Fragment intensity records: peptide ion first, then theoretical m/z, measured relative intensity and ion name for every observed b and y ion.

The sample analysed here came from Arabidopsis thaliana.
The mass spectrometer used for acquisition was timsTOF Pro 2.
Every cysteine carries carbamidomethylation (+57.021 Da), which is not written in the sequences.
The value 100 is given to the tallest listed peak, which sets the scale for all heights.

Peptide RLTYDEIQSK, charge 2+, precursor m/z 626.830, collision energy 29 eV
{649.330, 100%} = b5
{778.373, 58%} = b6
{891.457, 58%} = b7
{1019.516, 53%} = b8
{1096.552, 15%} = y9
{1106.548, 31%} = b9

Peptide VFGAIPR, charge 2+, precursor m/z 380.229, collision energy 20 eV
{272.172, 37%} = y2
{385.256, 32%} = y3
{456.293, 25%} = y4
{513.314, 100%} = y5
{660.383, 88%} = y6

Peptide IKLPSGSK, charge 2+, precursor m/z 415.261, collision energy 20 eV
{291.166, 31%} = y3
{355.270, 32%} = b3
{378.198, 32%} = y4
{475.251, 100%} = y5
{588.335, 88%} = y6
{716.430, 33%} = y7

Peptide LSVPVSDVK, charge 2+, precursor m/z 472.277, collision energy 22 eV
{246.181, 38%} = y2
{448.240, 62%} = y4
{547.309, 71%} = y5
{644.361, 100%} = y6
{743.430, 45%} = y7
{830.462, 27%} = y8

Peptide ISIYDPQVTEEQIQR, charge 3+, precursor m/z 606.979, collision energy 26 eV
{544.320, 30%} = y4
{565.794, 86%} = y9++
{592.298, 47%} = b5
{614.320, 100%} = y10++
{673.363, 35%} = y5
{802.405, 37%} = y6
{817.409, 37%} = b7
{903.453, 12%} = y7
{1002.521, 39%} = y8
{1275.610, 31%} = b11